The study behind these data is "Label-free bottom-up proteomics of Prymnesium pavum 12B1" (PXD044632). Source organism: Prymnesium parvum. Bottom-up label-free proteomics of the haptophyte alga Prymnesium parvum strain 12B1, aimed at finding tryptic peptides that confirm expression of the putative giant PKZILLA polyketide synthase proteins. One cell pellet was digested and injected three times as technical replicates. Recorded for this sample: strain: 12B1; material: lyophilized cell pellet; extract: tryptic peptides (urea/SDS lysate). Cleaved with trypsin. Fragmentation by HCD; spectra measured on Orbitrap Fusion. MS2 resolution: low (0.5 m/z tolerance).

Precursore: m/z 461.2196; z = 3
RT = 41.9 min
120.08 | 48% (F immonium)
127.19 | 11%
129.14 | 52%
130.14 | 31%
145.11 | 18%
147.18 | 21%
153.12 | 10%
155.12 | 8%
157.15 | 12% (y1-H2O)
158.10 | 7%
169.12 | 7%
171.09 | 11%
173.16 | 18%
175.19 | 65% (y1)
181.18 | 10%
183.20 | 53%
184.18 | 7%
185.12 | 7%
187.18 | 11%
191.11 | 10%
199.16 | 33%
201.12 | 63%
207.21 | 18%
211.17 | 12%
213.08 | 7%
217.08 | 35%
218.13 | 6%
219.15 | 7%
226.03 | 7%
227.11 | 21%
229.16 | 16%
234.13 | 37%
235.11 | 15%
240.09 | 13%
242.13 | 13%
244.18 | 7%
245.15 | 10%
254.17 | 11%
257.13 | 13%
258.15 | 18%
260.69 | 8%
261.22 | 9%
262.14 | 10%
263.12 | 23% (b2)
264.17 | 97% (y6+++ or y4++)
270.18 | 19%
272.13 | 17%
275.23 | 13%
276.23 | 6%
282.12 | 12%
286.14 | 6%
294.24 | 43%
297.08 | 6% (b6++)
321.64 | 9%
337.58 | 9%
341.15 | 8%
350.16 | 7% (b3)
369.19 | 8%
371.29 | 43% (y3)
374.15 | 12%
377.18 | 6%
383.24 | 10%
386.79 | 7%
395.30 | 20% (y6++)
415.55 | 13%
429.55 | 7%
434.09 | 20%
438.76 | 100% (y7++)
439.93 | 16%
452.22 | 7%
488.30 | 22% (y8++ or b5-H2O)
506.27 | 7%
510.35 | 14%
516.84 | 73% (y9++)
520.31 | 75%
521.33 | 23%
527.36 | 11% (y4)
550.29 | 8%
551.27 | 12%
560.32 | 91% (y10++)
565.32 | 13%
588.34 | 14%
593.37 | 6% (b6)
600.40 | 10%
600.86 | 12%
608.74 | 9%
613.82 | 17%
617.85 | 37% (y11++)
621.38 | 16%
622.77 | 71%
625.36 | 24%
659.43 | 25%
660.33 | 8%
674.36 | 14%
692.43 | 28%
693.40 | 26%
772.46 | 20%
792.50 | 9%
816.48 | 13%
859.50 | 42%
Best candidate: M(+15.99)DSGVSFDRPVR
P(correct): 99%
Elemental formula: C57H92N18O20S
Calculated monoisotopic mass: 1380.6456 Da
Intensity explained: 32%
Bonds covered: 8 of 11
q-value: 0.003
Taxon: Prymnesium parvum
Observed mass: 1380.637 Da
Termini: one end was not made by the enzyme